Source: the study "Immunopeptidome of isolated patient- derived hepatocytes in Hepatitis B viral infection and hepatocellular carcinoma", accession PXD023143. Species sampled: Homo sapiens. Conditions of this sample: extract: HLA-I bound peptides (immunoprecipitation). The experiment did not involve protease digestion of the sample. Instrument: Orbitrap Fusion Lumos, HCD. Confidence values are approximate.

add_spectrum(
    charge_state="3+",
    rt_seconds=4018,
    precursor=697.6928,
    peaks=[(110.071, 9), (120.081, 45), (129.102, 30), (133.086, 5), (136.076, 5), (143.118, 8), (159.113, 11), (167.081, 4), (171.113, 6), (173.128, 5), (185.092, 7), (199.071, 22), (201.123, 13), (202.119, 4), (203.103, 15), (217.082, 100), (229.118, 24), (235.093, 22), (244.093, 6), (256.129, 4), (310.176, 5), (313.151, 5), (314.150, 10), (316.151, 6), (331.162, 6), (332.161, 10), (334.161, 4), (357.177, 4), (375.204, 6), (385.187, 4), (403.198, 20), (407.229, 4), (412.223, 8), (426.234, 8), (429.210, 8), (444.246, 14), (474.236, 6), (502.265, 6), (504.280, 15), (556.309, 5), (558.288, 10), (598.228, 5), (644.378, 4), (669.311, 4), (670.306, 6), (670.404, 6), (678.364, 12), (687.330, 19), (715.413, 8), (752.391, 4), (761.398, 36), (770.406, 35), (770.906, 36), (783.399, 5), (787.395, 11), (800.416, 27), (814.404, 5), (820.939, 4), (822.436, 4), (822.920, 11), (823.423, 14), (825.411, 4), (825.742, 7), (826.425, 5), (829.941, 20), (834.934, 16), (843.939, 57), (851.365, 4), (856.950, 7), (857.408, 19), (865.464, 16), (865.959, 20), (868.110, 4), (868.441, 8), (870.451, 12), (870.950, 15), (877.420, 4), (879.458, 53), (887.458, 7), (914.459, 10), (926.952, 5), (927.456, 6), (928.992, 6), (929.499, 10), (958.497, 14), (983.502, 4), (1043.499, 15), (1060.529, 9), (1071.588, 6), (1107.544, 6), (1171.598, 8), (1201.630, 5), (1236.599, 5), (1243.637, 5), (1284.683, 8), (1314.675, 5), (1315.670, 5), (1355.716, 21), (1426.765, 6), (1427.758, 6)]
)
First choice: SDKLNEINEKIAPSFAVES 99%
PTMs: none
Elemental formula: C91H147N23O33
Precursor error: +1.6 ppm
From protein: Carbamoyl-phosphate synthase [ammonia], mitochondrial (CPS1, P31327)
Measured neutral mass: 2090.057 Da
Residues the ladder does not order: S1-K3, P13-S14, E18-S19
Marked peaks: imm F 120.081; internal-AV-28 143.118; internal-PS-18 167.081; internal-AV 171.113; internal-PS 185.092; internal-VE-28 201.123; y(2)-18 217.082; internal-VE 229.118; y(2) 235.093; internal-NE 244.093; internal-APS 256.129; b(3)-18 313.151; internal-PSF-18 314.150; y(3)-18 316.151; b(3) 331.162; internal-PSF 332.161; y(3) 334.161; internal-LNE 357.177; internal-APSF 403.198; b(4)-18 426.234; b(4) 444.246; internal-PSFAV 502.265; b(5) 558.288; b(6)-17 670.306; b(12)^2 678.364; b(6) 687.330; b(14)-18^2 761.398; b(14)^2 770.406; b(14)^2 iso1 770.906; b(7) 800.416; b(15)-18^2 834.934; b(15)^2 843.939; b(16)-18^2 870.451; b(16)-17^2 870.950; b(16)^2 879.458; b(8) 914.459; b(17)^2 928.992; b(17)^2 iso1 929.499; b(9) 1043.499; b(10) 1171.598; b(11) 1284.683; b(12) 1355.716